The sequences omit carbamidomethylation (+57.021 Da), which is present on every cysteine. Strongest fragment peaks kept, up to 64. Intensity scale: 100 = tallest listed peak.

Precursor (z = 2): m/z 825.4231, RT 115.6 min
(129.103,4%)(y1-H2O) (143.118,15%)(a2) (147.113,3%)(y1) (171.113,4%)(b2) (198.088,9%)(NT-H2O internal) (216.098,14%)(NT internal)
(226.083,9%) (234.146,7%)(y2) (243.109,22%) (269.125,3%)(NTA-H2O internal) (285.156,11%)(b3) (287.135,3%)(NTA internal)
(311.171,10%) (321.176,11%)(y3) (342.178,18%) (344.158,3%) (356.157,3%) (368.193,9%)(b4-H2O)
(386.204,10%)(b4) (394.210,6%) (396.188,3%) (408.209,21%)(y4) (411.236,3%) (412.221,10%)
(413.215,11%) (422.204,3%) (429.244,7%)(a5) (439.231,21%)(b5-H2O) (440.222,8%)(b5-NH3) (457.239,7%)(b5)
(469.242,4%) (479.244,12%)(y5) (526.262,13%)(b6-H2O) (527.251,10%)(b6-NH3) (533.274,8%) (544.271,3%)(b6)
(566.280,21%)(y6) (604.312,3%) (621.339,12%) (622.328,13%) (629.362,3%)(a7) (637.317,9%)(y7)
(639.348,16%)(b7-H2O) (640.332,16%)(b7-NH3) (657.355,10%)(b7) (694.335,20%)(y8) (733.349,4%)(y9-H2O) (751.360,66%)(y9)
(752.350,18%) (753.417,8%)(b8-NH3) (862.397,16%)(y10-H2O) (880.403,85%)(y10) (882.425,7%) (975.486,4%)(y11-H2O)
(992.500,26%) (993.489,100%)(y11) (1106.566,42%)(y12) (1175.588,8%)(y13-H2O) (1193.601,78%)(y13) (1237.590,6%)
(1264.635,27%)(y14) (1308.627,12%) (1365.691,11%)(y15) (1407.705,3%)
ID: GLNTASLIEGGASASSSK - 0.99
Calculated mass: 1648.8268 Da | Mass error: +2.9 ppm | Neutral mass: 1648.832 Da | Order not fixed by the main ion series: G1-L2

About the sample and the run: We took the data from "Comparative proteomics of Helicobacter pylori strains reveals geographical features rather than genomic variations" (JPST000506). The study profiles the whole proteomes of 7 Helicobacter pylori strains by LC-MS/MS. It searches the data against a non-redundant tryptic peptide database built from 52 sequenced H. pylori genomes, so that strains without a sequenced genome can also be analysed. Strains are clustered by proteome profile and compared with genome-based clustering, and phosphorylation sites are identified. Recorded for this sample: organism: Helicobacter pylori. Digestion of the proteins employed trypsin.